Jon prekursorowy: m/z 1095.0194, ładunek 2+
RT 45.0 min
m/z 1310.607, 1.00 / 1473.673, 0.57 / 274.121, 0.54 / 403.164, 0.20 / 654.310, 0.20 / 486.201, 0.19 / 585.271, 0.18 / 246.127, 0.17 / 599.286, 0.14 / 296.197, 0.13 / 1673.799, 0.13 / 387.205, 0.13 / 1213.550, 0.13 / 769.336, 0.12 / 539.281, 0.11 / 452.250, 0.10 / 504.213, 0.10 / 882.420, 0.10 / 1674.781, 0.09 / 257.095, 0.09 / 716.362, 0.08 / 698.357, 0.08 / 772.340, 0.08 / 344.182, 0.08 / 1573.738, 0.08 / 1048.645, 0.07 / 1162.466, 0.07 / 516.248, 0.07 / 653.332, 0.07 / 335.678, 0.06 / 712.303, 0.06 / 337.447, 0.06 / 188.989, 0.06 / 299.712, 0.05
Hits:
1. IC[+57.0215]LETVYPTTELDDSFASK	0.99
PTMs: carbamidomethylation on C2
Monoisotopic mass: 2188.0246 Da
Error: -0.1 ppm
Intensity explained: 75%
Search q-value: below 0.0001
Protein match: RING-CH-type domain-containing protein (CTHT_0013900, G0S1K2)
Protein's organism: Chaetomium thermophilum
Neutral mass: 2188.024 Da
Annotation: 452.250: y4, 539.281: y5, 654.310: y6, 769.336: y7, 882.420: y8, 1213.550: y11, 1310.607: y12, 1473.673: y13, 1673.799: y15, 274.121: b2, 387.205: b3, 516.248: b4, 716.362: b6, 599.286: b5-H2O, 698.357: b6-H2O, 246.127: a2, 344.182: internal LET, 403.164: internal C[+57.0215]LE, 504.213: internal C[+57.0215]LET

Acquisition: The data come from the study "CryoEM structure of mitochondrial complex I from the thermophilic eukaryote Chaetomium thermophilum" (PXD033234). In terms of species, the sample is from Thermochaetoides thermophila. Conditions of this sample: material: purified mitochondrial complex I. Digestion enzyme: trypsin. Instrument = Orbitrap Fusion Lumos; fragmentation = HCD.